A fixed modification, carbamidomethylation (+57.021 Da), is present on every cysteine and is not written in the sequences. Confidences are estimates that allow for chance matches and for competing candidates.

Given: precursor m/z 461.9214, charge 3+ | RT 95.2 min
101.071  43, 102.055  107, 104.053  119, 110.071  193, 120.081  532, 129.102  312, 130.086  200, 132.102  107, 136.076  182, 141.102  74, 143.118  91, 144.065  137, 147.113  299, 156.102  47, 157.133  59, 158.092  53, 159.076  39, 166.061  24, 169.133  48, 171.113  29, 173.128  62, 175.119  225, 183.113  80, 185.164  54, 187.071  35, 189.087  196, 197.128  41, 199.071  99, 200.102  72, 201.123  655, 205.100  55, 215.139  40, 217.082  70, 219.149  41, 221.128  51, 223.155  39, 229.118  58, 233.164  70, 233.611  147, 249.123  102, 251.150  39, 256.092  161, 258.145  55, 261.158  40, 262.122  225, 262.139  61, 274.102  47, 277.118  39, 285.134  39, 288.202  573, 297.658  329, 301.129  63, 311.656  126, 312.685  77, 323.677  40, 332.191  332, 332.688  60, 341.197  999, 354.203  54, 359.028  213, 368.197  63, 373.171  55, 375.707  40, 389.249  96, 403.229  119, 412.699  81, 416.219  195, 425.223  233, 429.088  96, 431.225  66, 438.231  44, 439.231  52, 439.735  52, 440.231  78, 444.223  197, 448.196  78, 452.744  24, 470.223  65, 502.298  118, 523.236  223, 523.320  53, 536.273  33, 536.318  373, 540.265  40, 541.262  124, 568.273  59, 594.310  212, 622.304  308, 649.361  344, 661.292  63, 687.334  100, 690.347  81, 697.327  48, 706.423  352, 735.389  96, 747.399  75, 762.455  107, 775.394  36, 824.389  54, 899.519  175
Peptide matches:
* RDHGGVIFVDLR - 0.75
* RDHGGVLFVDLR - 0.25
These differ only by I and L, which have the same mass.
Neutral mass: 1382.742 Da
Fragment ions, taking the likeliest candidate:
mz,ion
175.119,y(1)
288.202,y(2)
403.229,y(3)
502.298,y(4)
649.361,y(5)
762.455,y(6)
205.100,b(3)^2
233.611,b(4)^2
523.236,b(5)
262.122,b(5)^2
622.304,b(6)
311.656,b(6)^2
735.389,b(7)
368.197,b(7)^2
158.092,y(1)-NH3
540.265,b(10)-NH3^2
594.310,a(6)
110.071,immonium H
120.081,immonium F

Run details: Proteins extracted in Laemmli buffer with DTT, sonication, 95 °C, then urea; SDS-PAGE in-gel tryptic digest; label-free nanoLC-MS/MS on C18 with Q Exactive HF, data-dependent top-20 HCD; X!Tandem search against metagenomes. The sample: organism: microbial mat metagenome (Epsilon- and Gammaproteobacteria); material: filamentous microbial biofilm; setting: shallow-water marine gas vent, about 3 m depth; extract: total protein, Laemmli buffer and urea, in-gel trypsin digest; method: label-free nanoLC-MS/MS, C18, Q Exactive HF, data-dependent acquisition. Proteolysis was carried out with trypsin.